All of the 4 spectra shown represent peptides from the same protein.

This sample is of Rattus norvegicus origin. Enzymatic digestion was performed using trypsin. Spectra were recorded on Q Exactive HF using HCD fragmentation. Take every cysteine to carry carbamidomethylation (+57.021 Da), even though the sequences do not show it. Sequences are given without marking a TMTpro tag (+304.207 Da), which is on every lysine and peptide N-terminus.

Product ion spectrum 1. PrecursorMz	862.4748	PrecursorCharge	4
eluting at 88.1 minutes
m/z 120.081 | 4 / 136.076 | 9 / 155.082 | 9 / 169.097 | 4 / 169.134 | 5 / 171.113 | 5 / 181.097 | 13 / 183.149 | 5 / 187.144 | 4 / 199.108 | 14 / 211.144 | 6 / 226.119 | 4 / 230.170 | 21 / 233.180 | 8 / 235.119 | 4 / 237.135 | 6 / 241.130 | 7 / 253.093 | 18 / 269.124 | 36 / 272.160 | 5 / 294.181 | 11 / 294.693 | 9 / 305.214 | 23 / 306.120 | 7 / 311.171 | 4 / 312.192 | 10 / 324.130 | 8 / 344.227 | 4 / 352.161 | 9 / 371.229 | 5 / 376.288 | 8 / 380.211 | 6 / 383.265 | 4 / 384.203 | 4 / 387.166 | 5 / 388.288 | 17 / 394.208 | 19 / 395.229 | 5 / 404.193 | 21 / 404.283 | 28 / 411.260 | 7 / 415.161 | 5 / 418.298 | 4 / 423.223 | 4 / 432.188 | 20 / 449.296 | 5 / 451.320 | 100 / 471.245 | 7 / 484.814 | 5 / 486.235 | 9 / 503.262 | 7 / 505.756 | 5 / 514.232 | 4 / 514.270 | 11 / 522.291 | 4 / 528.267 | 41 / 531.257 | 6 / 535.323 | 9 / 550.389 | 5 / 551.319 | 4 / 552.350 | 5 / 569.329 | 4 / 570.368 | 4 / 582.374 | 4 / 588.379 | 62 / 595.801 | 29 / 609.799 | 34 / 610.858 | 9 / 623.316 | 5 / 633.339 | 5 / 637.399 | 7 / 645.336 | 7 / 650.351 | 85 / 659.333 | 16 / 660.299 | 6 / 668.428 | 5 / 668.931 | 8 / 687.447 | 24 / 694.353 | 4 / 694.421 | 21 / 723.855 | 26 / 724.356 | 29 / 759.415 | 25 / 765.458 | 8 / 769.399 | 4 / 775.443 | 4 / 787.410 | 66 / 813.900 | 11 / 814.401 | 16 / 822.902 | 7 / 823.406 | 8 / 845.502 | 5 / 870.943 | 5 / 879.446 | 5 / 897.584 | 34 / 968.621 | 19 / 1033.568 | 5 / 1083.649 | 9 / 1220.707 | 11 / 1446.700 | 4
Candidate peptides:
1. VMDHPGNYVEPTIVTGLVHDAPIVHK: 99%
Fragment assignments:
m/z 136.076: Imm-Y
m/z 155.082: int(PG)
m/z 169.097: int(AP)
m/z 171.113: int(GL)
m/z 181.097: int(PT-H2O)
m/z 183.149: int(PI-CO)
m/z 199.108: int(PT)
m/z 211.144: int(PI)
m/z 235.119: int(HP)
m/z 237.135: int(VH)
m/z 253.093: int(DH)
m/z 269.124: int(PGN)
m/z 272.160: int(TGL)
m/z 294.181: int(PTI-H2O)
m/z 294.693: y2++
m/z 305.214: cleaved tag
m/z 312.192: int(PTI)
m/z 324.130: int(HDA)
m/z 344.227: y3++
m/z 352.161: int(VHD)
m/z 371.229: int(IVTG)
m/z 376.288: a1
m/z 394.208: b4++
m/z 404.283: b1
m/z 411.260: int(PTIV)
m/z 432.188: int(PGNY)
m/z 449.296: y5++
m/z 451.320: y1
m/z 471.245: b6++
m/z 484.814: y6++
m/z 528.267: b7++
m/z 531.257: int(PGNYV)
m/z 535.323: b2
m/z 569.329: int(PTIVTG)
m/z 570.368: y2-H2O
m/z 588.379: y2
m/z 609.799: b8++
m/z 610.858: y8++
m/z 650.351: b3
m/z 659.333: b9++
m/z 660.299: int(PGNYVE)
m/z 687.447: y3
m/z 723.855: b10++
m/z 724.356: b10++ isotope
m/z 759.415: a4
m/z 769.399: b4-H2O
m/z 787.410: b4
m/z 813.900: b12-H2O++
m/z 814.401: b12-H2O++ isotope
m/z 822.902: b12++
m/z 823.406: b12++ isotope
m/z 845.502: y13++
m/z 879.446: b13++
m/z 897.584: y5
m/z 968.621: y6
m/z 1083.649: y7
m/z 1220.707: y8
m/z 1446.700: b10

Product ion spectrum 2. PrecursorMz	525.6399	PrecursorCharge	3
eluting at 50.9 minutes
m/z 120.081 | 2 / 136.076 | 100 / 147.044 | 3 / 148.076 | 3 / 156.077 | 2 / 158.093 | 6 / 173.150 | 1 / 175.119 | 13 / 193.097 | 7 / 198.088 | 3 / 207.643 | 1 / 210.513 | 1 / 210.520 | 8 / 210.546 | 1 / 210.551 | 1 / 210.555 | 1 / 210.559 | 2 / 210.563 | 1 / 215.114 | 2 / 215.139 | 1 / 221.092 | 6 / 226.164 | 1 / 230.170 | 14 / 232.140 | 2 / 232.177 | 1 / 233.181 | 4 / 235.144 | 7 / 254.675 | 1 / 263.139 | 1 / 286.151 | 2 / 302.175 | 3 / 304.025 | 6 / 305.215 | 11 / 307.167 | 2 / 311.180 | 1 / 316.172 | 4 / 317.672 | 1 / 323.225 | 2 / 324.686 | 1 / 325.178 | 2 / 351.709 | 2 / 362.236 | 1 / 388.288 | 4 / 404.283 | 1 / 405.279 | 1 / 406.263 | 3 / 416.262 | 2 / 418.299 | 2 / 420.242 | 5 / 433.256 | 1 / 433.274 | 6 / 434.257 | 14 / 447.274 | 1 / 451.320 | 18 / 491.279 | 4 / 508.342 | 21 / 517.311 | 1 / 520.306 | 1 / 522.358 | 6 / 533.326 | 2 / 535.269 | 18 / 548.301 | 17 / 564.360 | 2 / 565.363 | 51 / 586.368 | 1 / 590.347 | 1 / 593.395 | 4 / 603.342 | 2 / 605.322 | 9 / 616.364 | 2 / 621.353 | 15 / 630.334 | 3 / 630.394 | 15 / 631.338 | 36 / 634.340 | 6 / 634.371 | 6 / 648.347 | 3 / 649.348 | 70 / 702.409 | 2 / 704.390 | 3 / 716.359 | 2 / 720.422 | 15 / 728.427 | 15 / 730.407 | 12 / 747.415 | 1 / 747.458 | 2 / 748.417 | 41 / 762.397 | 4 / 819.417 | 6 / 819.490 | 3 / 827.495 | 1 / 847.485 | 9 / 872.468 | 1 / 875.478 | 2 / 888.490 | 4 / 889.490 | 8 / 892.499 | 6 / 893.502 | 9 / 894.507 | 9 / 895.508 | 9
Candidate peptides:
1. EGGTVVYGGK: 99%
Fragment assignments:
m/z 136.076: Imm-Y
m/z 193.097: int(YG-CO)
m/z 221.092: int(YG)
m/z 226.164: y1++
m/z 235.144: int(VY-CO)
m/z 254.675: y2++
m/z 263.139: int(VY)
m/z 305.215: cleaved tag
m/z 406.263: a1
m/z 434.257: b1
m/z 451.320: y1
m/z 491.279: b2
m/z 508.342: y2
m/z 520.306: a3
m/z 548.301: b3
m/z 565.363: y3
m/z 621.353: a4
m/z 631.338: b4-H2O
m/z 649.348: b4
m/z 720.422: a5
m/z 728.427: y4
m/z 730.407: b5-H2O
m/z 748.417: b5
m/z 819.490: a6
m/z 827.495: y5
m/z 847.485: b6

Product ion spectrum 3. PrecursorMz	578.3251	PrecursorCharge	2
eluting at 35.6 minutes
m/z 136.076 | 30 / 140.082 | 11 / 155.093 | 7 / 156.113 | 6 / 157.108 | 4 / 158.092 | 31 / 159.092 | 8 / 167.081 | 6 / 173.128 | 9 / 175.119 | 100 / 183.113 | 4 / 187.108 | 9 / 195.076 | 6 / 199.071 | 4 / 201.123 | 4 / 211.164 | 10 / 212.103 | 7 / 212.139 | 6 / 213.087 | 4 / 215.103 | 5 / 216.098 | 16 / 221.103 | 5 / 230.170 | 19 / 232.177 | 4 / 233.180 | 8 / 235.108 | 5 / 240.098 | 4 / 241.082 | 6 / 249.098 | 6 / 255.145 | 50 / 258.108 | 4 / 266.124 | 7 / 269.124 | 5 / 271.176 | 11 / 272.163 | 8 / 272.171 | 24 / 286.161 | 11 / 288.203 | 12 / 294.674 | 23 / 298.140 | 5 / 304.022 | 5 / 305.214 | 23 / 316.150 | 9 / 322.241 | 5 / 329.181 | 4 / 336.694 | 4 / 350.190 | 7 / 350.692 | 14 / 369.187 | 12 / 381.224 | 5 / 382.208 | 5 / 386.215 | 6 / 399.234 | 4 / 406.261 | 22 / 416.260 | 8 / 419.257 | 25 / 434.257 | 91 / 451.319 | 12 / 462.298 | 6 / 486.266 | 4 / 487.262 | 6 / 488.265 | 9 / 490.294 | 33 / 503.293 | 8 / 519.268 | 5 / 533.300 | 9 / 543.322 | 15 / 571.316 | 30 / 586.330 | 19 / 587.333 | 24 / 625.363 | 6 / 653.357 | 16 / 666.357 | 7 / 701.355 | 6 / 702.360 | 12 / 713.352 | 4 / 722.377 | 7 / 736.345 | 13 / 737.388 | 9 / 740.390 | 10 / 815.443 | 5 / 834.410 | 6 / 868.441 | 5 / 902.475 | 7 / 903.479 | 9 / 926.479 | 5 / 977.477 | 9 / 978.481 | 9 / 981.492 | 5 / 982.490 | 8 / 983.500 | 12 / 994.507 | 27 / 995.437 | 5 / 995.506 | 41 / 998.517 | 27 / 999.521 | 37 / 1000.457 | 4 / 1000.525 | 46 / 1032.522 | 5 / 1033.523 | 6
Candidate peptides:
1. NAYSQIR: 99%
Fragment assignments:
m/z 136.076: Imm-Y
m/z 157.108: y1-H2O
m/z 158.092: y1-NH3
m/z 175.119: y1
m/z 271.176: y2-NH3
m/z 288.203: y2
m/z 305.214: cleaved tag
m/z 329.181: int(SQI)
m/z 399.234: y3-NH3
m/z 416.260: y3
m/z 419.257: b1
m/z 462.298: a2
m/z 486.266: y4-NH3
m/z 490.294: b2
m/z 503.293: y4
m/z 625.363: a3
m/z 653.357: b3
m/z 666.357: y5
m/z 722.377: b4-H2O
m/z 737.388: y6
m/z 740.390: b4
m/z 868.441: b5
Likely interfering peptide: EHQESLDVTNPR, charge 3, m/z 576.97; its peaks: y2 272.171, y3 386.215, y4 487.262, b2 571.316, y5 586.330, y6 701.355

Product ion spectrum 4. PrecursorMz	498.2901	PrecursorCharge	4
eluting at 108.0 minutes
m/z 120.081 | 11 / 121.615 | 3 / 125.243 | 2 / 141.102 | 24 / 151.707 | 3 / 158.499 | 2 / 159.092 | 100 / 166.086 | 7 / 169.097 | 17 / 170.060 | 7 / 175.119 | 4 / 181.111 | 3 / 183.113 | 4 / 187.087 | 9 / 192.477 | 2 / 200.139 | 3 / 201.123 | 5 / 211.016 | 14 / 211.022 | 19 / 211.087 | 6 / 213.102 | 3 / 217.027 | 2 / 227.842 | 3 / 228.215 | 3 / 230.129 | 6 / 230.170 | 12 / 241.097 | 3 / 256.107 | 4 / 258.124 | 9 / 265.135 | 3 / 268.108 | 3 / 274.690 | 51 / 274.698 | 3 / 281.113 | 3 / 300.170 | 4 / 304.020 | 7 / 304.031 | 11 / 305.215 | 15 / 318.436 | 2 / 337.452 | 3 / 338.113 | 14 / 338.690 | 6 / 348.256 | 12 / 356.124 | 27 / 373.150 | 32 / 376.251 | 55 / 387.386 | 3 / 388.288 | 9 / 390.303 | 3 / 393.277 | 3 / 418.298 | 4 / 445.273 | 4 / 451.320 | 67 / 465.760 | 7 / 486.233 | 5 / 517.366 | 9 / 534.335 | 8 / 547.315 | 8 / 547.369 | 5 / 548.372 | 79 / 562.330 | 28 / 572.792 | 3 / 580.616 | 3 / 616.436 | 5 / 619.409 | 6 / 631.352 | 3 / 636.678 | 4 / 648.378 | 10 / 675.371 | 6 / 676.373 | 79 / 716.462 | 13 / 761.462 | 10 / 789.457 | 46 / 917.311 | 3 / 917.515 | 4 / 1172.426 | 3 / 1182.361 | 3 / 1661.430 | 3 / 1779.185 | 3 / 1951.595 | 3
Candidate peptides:
1. AWNIWADIPAPK: 99%
Fragment assignments:
m/z 141.102: int(PA-CO)
m/z 159.092: Imm-W
m/z 169.097: int(PA)
m/z 230.129: int(WA-CO)
m/z 258.124: int(WA)
m/z 274.690: y2++
m/z 300.170: int(IW)
m/z 305.215: cleaved tag
m/z 348.256: a1
m/z 373.150: int(WAD)
m/z 376.251: b1
m/z 451.320: y1
m/z 486.233: int(IWAD)
m/z 534.335: a2
m/z 548.372: y2
m/z 562.330: b2
m/z 619.409: y3
m/z 648.378: a3
m/z 676.373: b3
m/z 716.462: y4
m/z 761.462: a4
m/z 789.457: b4

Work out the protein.
Alpha-aminoadipic semialdehyde dehydrogenase (Aldh7a1, Q64057).

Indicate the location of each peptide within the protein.
AWNIWADIPAPK (98-109), NAYSQIR (352-358), EGGTVVYGGK (391-400), VMDHPGNYVEPTIVTGLVHDAPIVHK (401-426).

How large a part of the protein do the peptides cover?
Coverage = 55/539 residues = 10%.